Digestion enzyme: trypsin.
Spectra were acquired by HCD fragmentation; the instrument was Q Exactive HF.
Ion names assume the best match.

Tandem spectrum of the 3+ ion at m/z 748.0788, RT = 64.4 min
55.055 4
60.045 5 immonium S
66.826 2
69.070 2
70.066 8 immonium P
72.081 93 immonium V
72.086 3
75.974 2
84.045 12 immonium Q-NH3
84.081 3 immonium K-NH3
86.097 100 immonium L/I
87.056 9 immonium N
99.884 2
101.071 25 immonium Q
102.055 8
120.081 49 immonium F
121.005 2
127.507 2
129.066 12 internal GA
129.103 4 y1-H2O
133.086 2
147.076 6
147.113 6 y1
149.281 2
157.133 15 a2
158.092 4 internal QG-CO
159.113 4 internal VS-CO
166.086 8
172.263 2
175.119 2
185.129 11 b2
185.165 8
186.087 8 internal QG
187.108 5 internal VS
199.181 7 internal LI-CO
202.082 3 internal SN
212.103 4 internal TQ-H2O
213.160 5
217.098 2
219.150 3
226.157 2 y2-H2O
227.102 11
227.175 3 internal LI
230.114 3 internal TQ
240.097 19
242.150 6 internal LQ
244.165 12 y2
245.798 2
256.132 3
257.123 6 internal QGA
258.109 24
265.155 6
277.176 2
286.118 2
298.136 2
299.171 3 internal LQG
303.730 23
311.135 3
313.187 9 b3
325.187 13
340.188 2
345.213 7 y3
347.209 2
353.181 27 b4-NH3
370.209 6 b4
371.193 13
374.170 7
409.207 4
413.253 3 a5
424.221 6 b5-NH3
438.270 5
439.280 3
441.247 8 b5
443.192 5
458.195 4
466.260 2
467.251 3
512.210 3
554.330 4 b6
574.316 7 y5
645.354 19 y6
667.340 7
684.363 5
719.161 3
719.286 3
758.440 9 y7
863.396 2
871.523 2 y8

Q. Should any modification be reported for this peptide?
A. None.

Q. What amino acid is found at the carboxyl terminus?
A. Lysine [K].

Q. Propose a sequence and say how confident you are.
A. ALQGALGGFVSNANALIATQTPK
How sure: secure

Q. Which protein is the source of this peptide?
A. MFS family (AraJ) (R53137_KAKDMLNK_00146, A0ABN9YJ45), residues 118 to 140 (not unique: other genes encoding it, 1).

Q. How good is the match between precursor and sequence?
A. The calculated m/z is 748.0779, so the error is +1.3 ppm.

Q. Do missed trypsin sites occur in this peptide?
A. Count: 0.